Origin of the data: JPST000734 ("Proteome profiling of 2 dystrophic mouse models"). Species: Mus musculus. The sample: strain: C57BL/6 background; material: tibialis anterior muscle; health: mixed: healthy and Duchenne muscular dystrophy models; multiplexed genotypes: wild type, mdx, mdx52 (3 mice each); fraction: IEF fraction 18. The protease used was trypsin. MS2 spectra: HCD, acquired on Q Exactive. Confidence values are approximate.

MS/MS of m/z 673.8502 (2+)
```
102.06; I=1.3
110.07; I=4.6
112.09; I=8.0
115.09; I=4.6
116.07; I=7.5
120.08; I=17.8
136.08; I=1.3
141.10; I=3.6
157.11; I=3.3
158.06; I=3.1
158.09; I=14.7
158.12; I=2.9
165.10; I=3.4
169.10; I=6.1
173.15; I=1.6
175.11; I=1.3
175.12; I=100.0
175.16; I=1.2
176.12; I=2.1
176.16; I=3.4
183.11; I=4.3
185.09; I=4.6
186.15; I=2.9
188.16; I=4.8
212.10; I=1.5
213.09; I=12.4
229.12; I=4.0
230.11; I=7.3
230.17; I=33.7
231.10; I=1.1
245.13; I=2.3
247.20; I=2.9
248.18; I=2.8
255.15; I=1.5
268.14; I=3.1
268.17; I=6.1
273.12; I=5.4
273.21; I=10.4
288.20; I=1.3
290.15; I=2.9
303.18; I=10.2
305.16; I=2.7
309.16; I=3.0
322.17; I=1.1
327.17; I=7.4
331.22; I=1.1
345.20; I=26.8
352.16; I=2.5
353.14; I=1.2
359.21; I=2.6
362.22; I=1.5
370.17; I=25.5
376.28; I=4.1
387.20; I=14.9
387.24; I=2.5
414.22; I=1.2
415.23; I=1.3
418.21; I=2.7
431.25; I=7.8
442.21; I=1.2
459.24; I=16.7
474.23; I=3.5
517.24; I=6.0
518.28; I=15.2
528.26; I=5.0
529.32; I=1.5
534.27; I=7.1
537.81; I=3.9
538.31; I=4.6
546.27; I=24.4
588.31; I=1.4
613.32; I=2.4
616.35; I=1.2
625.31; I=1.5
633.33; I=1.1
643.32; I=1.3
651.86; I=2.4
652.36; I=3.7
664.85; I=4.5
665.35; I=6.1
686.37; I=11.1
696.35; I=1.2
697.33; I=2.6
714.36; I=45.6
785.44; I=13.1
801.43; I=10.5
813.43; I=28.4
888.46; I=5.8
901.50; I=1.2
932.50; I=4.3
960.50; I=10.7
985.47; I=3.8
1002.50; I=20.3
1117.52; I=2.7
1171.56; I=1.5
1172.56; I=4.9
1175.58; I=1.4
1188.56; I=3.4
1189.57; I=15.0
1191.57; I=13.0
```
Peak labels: 175.12 = y1 | 290.15 = y2 | 387.20 = y3 | 534.27 = y4 | 633.33 = y5 | 801.43 = y7 | 888.46 = y8 | 1002.50 = y9 | 345.20 = b1 | 459.24 = b2 | 546.27 = b3 | 643.32 = b4 | 714.36 = b5 | 813.43 = b6 | 960.50 = b7 | 157.11 = y1-H2O | 158.09 = y1-NH3 | 273.12 = y2-NH3 | 370.17 = y3-NH3 | 517.24 = y4-NH3 | 686.37 = y6-H2O | 985.47 = y9-NH3 | 442.21 = b2-NH3 | 528.26 = b3-H2O | 625.31 = b4-H2O | 696.35 = b5-H2O | 697.33 = b5-NH3 | 431.25 = a2 | 518.28 = a3 | 785.44 = a6 | 932.50 = a7 | 664.85 = p-H2O++ | 141.10 = int(PA-CO) | 169.10 = int(PA) | 185.09 = int(SP) | 213.09 = int(PD) | 245.13 = int(FP) | 268.17 = int(PAV) | 415.23 = int(PAVF) | 112.09 = Imm-R-NH3 | 120.08 = Imm-F | 230.17 = intact tag | 665.35 = p-H2O++ 13C
First choice: [TMT6plex]-DNSPAVFPDR
P(correct): 0.99
Mods: a TMT 6/10/11-plex tag on the N-terminus
Theoretical neutral mass: 1345.6829 Da
Mass error: +2.2 ppm
Explained intensity: 73%
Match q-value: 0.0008
Protein match: RNA polymerase II subunit A C-terminal domain phosphatase (Ctdp1, Q7TSG2)
Precursor neutral mass: 1345.686 Da
Residues the ladder does not order: none